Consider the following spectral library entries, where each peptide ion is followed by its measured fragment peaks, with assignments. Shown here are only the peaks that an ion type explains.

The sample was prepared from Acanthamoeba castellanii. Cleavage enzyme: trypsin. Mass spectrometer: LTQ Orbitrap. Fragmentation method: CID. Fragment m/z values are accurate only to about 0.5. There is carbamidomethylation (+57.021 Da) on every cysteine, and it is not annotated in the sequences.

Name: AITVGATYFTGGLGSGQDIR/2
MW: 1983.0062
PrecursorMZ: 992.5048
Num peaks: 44
424.23 67 b5-H2O
480.27 91 y10 2+
586.46 80 a7
588.43 127 y5
614.40 81 b7
675.40 481 y6
715.41 217 y7-NH3
732.42 999 y7
759.35 82 b8-H2O
845.53 334 y8
850.11 141 y17 2+
902.64 392 y9
906.53 251 b9-H2O
959.43 694 y10
960.54 231 y10 M+1
1007.66 153 b10-H2O
1060.56 819 y11
1064.63 258 b11-H2O
1065.67 155 b11-H2O M+1
1082.57 107 b11
1121.70 97 b12-H2O
1139.61 70 b12
1189.55 74 y12-H2O
1190.62 87 y12-NH3
1207.64 743 y12
1208.72 79 y12 M+1
1234.76 164 b13-H2O
1252.69 539 b13
1253.69 124 b13 M+1
1309.71 161 b14
1310.72 74 b14 M+1
1352.73 189 y13-H2O
1370.81 319 y13
1371.99 79 y13 M+1
1378.84 78 b15-H2O
1396.70 111 b15
1471.81 424 y14
1472.76 114 y14 M+1
1581.80 105 b17
1599.75 219 y16
1678.91 188 b18-H2O
1696.84 226 b18
1698.89 109 y17
1810.01 171 b19
Certainty: 90%

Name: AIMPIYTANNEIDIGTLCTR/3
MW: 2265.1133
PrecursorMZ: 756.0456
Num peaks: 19
316.26 97 b3
436.19 151 y3
532.31 51 y4-NH3
549.38 185 y4
550.31 53 y4 M+1
650.46 271 y5
651.46 55 y5 M+1
707.46 569 y6
708.57 74 y6 M+1
790.42 84 b7
861.65 117 b8
871.07 77 y15 2+
907.11 145 b17-H2O 2+
916.15 78 b17 2+
935.64 91 y8
936.52 51 y8 M+1
967.35 999 y17-H2O 2+
976.33 661 y17 2+
1446.80 147 b13
Certainty: 99%